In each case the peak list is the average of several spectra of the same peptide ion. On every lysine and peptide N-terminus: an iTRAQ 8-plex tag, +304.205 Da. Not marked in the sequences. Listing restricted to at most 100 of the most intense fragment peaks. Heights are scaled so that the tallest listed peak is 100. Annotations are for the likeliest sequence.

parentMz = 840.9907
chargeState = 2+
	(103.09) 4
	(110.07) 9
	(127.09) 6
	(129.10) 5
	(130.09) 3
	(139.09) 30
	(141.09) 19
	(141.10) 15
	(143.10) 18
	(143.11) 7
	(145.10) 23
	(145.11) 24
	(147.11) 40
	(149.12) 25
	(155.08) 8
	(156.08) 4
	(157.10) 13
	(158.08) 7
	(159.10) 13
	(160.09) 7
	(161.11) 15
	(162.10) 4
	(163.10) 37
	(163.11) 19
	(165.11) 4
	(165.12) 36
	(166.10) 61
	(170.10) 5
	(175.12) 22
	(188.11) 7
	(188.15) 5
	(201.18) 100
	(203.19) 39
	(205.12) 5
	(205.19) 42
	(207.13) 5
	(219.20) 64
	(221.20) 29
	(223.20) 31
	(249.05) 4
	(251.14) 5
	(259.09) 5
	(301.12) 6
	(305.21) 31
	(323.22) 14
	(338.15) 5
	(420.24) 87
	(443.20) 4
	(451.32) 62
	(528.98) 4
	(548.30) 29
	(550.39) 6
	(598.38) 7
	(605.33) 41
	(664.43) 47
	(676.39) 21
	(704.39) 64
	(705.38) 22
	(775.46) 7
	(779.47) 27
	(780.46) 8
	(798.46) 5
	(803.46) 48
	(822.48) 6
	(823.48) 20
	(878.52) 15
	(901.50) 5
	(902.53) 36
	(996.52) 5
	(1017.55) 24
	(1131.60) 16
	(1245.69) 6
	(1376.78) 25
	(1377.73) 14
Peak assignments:
305.21  cleaved tag
420.24  b1
451.32  y1
548.30  b2
550.39  y2
605.33  b3
664.43  y3
676.39  a4
704.39  b4
705.38  b4 isotope
775.46  a5
779.47  y4
803.46  b5
878.52  y5
902.53  b6
1017.55  b7
1131.60  b8
Top hit: DQGVVVN(+0.98)NVK - 99%
PTMs: deamidation on N7; Formula: C59[13C]14H125N19[15N]2O23; Calculated mass: 1679.9668 Da; Species: Escherichia coli; Order taken from the database: none

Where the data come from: The biological material was derived from Escherichia coli. Note that fragmentation was by HCD.